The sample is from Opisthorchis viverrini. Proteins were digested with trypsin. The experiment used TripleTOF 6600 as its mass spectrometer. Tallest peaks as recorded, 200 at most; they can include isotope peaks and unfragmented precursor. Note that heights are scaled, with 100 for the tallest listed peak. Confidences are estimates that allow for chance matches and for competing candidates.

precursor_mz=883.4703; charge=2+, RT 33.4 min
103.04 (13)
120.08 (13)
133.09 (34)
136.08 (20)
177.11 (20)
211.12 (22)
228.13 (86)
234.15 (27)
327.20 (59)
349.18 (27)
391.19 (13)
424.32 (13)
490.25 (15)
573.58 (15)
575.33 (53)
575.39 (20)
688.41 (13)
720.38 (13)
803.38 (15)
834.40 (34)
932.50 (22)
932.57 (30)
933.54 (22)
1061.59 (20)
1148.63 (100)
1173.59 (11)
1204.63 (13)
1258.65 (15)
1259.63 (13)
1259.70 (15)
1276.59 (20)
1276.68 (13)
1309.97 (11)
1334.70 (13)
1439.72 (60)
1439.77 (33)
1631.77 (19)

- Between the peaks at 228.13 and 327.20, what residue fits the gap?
  A residue mass of 99.07, that of valine (V), matches the observed gap of 99.07.

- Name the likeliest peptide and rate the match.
  INVYQSEPFILIDSK [0.99]

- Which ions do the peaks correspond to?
  m/z 120.08: F immonium
m/z 136.08: Y immonium
m/z 228.13: b2
m/z 234.15: y2
m/z 327.20: b3
m/z 349.18: y3
m/z 391.19: VYQ internal
m/z 575.33: y5
m/z 688.41: y6
m/z 720.38: y12^2
m/z 834.40: b7
m/z 932.57: y8
m/z 1061.59: y9
m/z 1148.63: y10
m/z 1173.59: b10-18
m/z 1258.65: y11-18
m/z 1259.63: y11-17
m/z 1276.68: y11
m/z 1439.72: y12